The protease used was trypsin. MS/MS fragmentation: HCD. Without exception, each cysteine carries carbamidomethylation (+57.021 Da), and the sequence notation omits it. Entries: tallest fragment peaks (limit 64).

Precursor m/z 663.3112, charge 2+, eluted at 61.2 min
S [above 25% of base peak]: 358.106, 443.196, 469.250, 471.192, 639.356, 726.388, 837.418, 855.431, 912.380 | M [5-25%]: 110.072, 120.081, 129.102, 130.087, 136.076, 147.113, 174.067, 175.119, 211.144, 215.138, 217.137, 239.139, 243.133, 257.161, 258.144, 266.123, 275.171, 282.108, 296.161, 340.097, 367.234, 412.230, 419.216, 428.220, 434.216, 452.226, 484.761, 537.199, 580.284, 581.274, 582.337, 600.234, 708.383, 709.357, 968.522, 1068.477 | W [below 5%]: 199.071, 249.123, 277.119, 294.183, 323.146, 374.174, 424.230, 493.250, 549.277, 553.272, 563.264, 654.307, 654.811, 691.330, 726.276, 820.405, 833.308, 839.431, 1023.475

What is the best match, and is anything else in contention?
1) (-17.03)-QDMLESGLGHQK (confidence 0.99)

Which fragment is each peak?
726.388 → y7
855.431 → y8
358.106 → b3
639.356 → y6
469.250 → y4
443.196 → a4
471.192 → b4
837.418 → y8-H2O
243.133 → internal-LE
129.102 → y1-H2O
258.144 → y2-NH3
215.138 → internal-LE-CO
147.113 → y1
412.230 → y3
709.357 → y7-NH3
275.171 → y2
110.072 → imm(H)
600.234 → b5
452.226 → y4-NH3
968.522 → y9
257.161 → y2-H2O
582.337 → y5
130.087 → y1-NH3
484.761 → y9^2+
419.216 → y8-H2O^2+
708.383 → y7-H2O
428.220 → y8^2+
340.097 → b3-H2O
266.123 → internal-HQ
726.276 → b7-H2O
323.146 → internal-GHQ
374.174 → internal-MLE
199.071 → a2
654.307 → parent-H2O^2+

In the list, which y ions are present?
y1, y2, y3, y4, y5, y6, y7, y8 and y9.

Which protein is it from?
Nesprin-4 (SYNE4, Q8N205), residues 298 to 309.